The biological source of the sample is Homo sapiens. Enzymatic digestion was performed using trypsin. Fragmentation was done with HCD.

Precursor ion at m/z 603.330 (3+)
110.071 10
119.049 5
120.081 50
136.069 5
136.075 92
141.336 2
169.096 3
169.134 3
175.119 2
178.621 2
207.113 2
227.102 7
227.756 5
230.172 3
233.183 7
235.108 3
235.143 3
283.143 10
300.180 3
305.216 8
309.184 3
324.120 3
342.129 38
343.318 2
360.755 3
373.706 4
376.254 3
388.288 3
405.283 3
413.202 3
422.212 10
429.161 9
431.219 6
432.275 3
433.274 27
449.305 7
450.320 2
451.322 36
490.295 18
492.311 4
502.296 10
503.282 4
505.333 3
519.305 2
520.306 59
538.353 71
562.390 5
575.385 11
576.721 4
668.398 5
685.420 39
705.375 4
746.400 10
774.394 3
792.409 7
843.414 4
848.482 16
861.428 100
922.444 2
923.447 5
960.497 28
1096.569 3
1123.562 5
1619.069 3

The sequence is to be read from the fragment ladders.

Since the precursor at m/z 603.330 has charge 3+, its neutral mass is 1806.968 Da.

The y ions, taken from the C-terminus, build up from water plus a proton (19.018):
y1 451.322: +432.304 = K(+304.21)
y2 538.353: +87.031 = S
y3 685.420: +147.067 = F
y4 848.482: +163.062 = Y
Subtract the last y ion from the whole peptide (MH+): 959.49 = residues not identified by this step

With a proton (1.007) as the starting point, the b ladder from the N-terminus reads:
b1 433.274: +432.267 = Q with the terminal +304.21
b2 520.306: +87.032 = S
b4 746.400: +226.094 = a gap (could be E + P, in either order)
b5 861.428: +115.028 = D
b6 960.497: +99.069 = V
b7 1123.562: +163.065 = Y
The last b ion falls 666.40 short of MH+ minus water, which corresponds to residues not identified by this step

These steps get as far as [+304.2071]-QS[226.094]DVYFSK[+304.2071], leaving the gaps open.

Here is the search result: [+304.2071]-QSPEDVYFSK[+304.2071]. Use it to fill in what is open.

- PE: calculated 226.095, observed 226.094
Whole peptide: calculated 1806.965 Da, measured 1806.968.

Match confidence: secure
Annotation: 861.43 b5, 136.08 immonium Y, 538.35 y2, 520.31 b2, 120.08 immonium F, 685.42 y3, 342.13 PED internal, 451.32 y1, 960.50 b6, 433.27 b1, 848.48 y4, 502.30 b2-H2O, 746.40 b4, 429.16 SPED internal, 305.22 cleaved tag, 227.10 PE internal, 1123.56 b7, 668.40 y3-NH3, 843.41 b5-H2O, 503.28 b2-NH3, 492.31 a2, 324.12 PED-H2O internal, 235.11 FS internal, 405.28 a1, 207.11 FS-CO internal